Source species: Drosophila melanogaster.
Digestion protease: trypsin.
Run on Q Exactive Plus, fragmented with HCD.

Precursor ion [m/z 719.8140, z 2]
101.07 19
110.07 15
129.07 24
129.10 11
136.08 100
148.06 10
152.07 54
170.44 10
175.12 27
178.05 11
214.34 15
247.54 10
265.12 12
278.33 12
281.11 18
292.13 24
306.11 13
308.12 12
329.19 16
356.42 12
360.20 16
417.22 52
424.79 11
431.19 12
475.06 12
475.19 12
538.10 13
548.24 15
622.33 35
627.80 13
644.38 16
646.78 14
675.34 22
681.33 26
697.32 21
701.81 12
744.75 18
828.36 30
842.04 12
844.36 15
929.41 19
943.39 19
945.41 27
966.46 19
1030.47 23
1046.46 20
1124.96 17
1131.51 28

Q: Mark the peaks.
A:
| m/z | ion |
|---|---|
| 175.12 | y(1) +R |
| 360.20 | y(3) +GQ |
| 417.22 | y(4) +G |
| 681.33 | y(6) +TY |
| 844.36 | y(7) +M(+31.99) |
| 945.41 | y(8) +T |
| 1046.46 | y(9) +T |
| 129.07 | b(2) +GA |
| 292.13 | b(3) +Y |
| 646.78 | y(11)-H2O(2+) |
| 101.07 | a(2) |
| 136.08 | Imm-Y |

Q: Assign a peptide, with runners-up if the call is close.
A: GAYTTTM(+31.99)TYGGQR, 0.90

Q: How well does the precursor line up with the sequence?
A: The calculated m/z comes out at 719.8170, for an error of -4.2 ppm.

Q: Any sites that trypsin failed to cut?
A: None present.

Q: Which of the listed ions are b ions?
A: b2 and b3.

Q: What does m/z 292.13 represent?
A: Peak at m/z 292.13, assigned b(3): the first 3 residues (GAY), charge 1+.